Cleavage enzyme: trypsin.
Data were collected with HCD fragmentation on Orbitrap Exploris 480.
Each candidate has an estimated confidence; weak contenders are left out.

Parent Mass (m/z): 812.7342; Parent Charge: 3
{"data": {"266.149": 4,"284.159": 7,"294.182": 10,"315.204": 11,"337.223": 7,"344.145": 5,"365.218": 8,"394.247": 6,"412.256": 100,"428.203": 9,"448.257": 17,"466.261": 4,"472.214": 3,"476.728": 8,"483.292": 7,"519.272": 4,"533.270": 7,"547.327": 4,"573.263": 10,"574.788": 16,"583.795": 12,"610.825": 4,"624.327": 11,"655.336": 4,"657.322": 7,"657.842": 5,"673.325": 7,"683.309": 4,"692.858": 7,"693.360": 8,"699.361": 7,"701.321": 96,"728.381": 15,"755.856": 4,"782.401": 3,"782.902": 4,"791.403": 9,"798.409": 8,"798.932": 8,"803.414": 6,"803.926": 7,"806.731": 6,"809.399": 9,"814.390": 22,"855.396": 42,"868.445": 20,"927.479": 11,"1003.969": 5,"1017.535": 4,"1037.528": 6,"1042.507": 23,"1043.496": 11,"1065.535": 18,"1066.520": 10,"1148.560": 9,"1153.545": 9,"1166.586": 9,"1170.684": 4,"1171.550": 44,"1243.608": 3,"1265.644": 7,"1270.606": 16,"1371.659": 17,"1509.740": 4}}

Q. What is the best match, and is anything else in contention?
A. DRAETQPGPLTVEDLDDTAPPAK (confidence 0.99)

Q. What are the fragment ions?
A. 266.149 = internal APP; 284.159 = y6-NH3++; 315.204 = y3; 344.145 = internal VED; 365.218 = internal PGPL; 394.247 = y4-H2O; 412.256 = y4; 428.203 = b8++; 466.261 = y5-NH3; 472.214 = b4; 476.728 = b9++; 483.292 = y5; 533.270 = b10++; 573.263 = b5; 574.788 = b11-H2O++; 583.795 = b11++; 624.327 = b12-H2O++; 673.325 = a6; 683.309 = b6-H2O; 699.361 = y7; 701.321 = b6; 782.401 = y15-H2O++; 782.902 = y15-H2O++ isotope; 791.403 = y15++; 806.731 = parent-H2O+++; 814.390 = y8; 855.396 = b8; 868.445 = y17++; 927.479 = y9; 1003.969 = b19-H2O++; 1042.507 = y10; 1065.535 = b10; 1148.560 = b11-H2O; 1153.545 = y11-H2O; 1166.586 = b11; 1171.550 = y11; 1265.644 = b12; 1270.606 = y12; 1371.659 = y13

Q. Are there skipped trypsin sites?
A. 1 missed, following R2.

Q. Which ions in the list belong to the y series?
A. y3, y4, y5, y7, y8, y9, y10, y11, y12, y13, y15 and y17.